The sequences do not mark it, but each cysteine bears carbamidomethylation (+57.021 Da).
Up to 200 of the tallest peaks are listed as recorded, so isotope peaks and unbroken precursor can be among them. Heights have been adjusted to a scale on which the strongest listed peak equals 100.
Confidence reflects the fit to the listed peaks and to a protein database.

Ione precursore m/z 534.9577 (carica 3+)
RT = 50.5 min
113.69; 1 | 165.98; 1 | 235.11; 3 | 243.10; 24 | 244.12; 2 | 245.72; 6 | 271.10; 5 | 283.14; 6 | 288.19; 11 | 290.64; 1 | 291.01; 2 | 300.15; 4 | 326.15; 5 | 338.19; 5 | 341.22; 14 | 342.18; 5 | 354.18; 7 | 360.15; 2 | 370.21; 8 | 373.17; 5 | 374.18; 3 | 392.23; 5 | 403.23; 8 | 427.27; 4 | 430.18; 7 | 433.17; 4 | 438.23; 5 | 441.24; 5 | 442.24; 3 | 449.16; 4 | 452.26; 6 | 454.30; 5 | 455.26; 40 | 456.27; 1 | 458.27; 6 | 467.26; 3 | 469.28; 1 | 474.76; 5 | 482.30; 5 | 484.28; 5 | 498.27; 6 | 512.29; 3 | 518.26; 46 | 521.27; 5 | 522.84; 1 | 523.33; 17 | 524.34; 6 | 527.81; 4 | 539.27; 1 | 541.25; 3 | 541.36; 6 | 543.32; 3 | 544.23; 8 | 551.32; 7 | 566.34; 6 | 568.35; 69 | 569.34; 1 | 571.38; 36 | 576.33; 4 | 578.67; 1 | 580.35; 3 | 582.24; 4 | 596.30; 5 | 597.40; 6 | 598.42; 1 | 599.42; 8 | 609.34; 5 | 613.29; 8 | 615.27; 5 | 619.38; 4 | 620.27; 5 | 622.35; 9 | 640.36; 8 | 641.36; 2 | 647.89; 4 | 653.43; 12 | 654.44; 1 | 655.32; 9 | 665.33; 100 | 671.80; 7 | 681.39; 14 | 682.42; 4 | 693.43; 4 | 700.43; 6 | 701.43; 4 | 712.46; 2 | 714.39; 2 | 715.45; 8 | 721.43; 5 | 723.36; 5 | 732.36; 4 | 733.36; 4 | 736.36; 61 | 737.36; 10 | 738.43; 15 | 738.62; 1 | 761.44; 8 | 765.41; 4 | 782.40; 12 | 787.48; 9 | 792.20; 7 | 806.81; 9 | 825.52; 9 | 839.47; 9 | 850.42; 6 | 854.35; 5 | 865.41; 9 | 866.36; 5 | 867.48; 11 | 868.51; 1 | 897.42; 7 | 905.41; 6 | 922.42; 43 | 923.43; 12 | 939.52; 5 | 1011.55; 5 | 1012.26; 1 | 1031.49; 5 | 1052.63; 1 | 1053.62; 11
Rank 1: VQNLLIGEAFDDLR
How sure: very high, 99%
Mods: none
Chemical formula: C71H115N19O23
Monoisotopic mass: 1601.8413 Da
Precursor mass error: +6.2 ppm
Share of listed intensity explained: 45%
Bonds covered: 9 of 13
Protein match: DUF4292 domain-containing protein (SAMN05444388_101880, A0A1M5HJ96)
Organism: Flavobacterium johnsoniae
Assigned peaks:
665.33: y5
568.35: b5
736.36: y6
518.26: y4
922.42: y8
455.26: b4
341.22: internal NLL
923.43: y8 13C
867.48: b8
737.36: y6 13C
865.41: y7
403.23: y3
551.32: b5-17
905.41: y8-17
454.30: internal NLLI
721.43: b7-17
342.18: b3
438.23: b4-17
427.27: a4
300.15: internal IGE
456.27: b4 13C

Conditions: The biological material was derived from Flavobacterium johnsoniae. The enzyme used for digestion was trypsin. Acquisition instrument: timsTOF Pro.